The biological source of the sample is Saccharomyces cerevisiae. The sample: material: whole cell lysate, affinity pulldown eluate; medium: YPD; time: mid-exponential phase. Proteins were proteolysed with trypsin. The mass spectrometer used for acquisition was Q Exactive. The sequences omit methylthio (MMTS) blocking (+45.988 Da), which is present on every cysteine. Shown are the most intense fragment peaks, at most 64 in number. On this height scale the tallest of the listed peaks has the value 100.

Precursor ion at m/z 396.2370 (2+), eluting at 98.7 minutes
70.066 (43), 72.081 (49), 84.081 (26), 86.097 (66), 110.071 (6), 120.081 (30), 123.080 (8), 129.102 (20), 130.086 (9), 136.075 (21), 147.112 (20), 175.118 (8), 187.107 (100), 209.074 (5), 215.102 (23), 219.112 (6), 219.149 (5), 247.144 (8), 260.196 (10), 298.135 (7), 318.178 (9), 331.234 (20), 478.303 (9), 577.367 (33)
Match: DVVFALK (confidence 99%)
Mods: none; Formula: C38H62N8O10; Theoretical neutral mass: 790.4589 Da; Error: +0.7 ppm; Matched intensity: 82%; Bond coverage: 5 of 6; From protein: Spindle pole body component SPC98 (SPC98, P53540); Location: 472-478; Residues the ladder does not order: D1-V2
Ion assignments: [(147.112, "y1"), (260.196, "y2"), (331.234, "y3"), (478.303, "y4"), (577.367, "y5"), (215.102, "b2"), (129.102, "y1-H2O"), (130.086, "y1-NH3"), (187.107, "a2"), (219.112, "int FA"), (219.149, "int VF-CO"), (247.144, "int VF"), (318.178, "int VFA"), (72.081, "V immonium"), (84.081, "K-NH3 immonium"), (86.097, "L/I immonium"), (120.081, "F immonium")]